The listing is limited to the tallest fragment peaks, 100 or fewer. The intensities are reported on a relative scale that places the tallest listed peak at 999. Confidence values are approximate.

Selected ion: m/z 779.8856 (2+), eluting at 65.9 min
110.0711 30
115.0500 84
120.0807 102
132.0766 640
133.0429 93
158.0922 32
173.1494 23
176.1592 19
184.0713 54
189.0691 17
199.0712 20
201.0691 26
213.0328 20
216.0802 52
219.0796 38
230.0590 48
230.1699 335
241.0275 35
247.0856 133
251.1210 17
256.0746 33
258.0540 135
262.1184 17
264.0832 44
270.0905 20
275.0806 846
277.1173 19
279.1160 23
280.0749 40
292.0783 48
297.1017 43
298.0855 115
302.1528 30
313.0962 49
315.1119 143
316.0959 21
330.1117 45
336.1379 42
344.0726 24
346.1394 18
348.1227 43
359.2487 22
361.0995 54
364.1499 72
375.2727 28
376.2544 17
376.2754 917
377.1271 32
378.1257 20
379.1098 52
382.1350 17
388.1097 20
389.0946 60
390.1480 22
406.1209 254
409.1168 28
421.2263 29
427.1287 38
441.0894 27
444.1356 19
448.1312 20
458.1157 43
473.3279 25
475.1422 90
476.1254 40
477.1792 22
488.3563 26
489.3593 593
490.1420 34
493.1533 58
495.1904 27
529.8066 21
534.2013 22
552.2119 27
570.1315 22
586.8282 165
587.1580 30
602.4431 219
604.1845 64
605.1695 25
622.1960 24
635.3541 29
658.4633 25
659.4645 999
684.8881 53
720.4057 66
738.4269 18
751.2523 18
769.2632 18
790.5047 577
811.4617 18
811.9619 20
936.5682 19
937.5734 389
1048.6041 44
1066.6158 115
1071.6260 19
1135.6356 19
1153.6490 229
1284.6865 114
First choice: NC[Carbamidomethyl]MSEFMGLIK[TMT6plex] (99%)
Mods: carbamidomethylation on C2 and a TMT 6/10/11-plex tag on K11
Calculated mass: 1557.7556 Da
Error: +0.7 ppm
Bonds covered: 9 of 10
Protein match: Homogentisate 1,2-dioxygenase (Hgd, O09173)
Location: 337-347
Protein's organism: Mus musculus
Residues whose order the peaks leave open: N1-C2
Peak identities: 659.4645: y4 | 376.2754: y1 | 275.0806: b2 | 489.3593: y2 | 790.5047: y5 | 937.5734: y6 | 230.1699: tag ion | 406.1209: b3 | 1153.6490: y8 | 602.4431: y3 | 258.0540: b2-NH3 | 247.0856: a2 | 1066.6158: y7 | 1284.6865: y9 | 120.0807: imm. F | 133.0429: imm. C(cam) | 475.1422: b4-H2O | 364.1499: int. SEF | 604.1845: b5-H2O | 389.0946: b3-NH3 | 493.1533: b4 | 361.0995: int. C[Carbamidomethyl]MS-H2O | 379.1098: int. C[Carbamidomethyl]MS | 292.0783: int. C[Carbamidomethyl]M | 330.1117: int. MSE-H2O | 1048.6041: y7-H2O | 264.0832: int. C[Carbamidomethyl]M-CO | 348.1227: int. MSE | 336.1379: int. FMG | 476.1254: b4-NH3 | 219.0796: int. MS | 302.1528: int. MGL | 495.1904: int. MSEF | 201.0691: int. MS-H2O | 605.1695: b5-NH3 | 622.1960: b5 | 279.1160: int. FM | 359.2487: y1-NH3 | 378.1257: a3 | 388.1097: b3-H2O | 1135.6356: y8-H2O | 277.1173: int. EF | 769.2632: b6 | 346.1394: int. SEF-H2O | 751.2523: b6-H2O | 189.0691: int. MG | 251.1210: int. FM-CO

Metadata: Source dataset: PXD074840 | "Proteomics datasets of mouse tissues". This one is from Mus musculus. Sample conditions: strain: C57BL/6N; sex: male and female mixed in TMT set. The protease here was trypsin. MS2 spectra: HCD, acquired on Orbitrap Exploris 240.